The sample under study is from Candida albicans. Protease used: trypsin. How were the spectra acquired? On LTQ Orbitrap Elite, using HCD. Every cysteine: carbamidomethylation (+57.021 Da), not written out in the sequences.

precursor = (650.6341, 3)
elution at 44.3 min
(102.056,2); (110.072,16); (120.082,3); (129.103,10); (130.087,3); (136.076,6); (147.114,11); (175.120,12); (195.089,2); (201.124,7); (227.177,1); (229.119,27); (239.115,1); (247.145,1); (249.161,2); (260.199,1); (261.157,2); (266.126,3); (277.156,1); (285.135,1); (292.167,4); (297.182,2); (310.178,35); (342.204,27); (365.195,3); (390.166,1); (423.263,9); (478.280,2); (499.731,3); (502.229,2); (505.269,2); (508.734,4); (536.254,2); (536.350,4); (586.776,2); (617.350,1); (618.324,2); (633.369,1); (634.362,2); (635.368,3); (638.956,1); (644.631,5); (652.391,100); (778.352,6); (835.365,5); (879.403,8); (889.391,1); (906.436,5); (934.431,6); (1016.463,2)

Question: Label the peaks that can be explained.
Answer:
175.120 → y1 +R
618.324 → y5
879.403 → y7 +TC
1016.463 → y8 +H
508.734 → y8++
502.229 → b4
835.365 → b7 +FEG
934.431 → b8 +V
536.254 → b9++ +H
586.776 → b10++ +T
499.731 → y8-H2O++
906.436 → a8
644.631 → p-H2O+++
102.056 → immonium E
110.072 → immonium H
120.082 → immonium F

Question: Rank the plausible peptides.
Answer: RSEEFEGVHTCTLNDR
Confidence: 0.99

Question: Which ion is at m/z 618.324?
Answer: m/z 618.324 is identified as y5, representing the last 5 residues (TLNDR), charge 1+.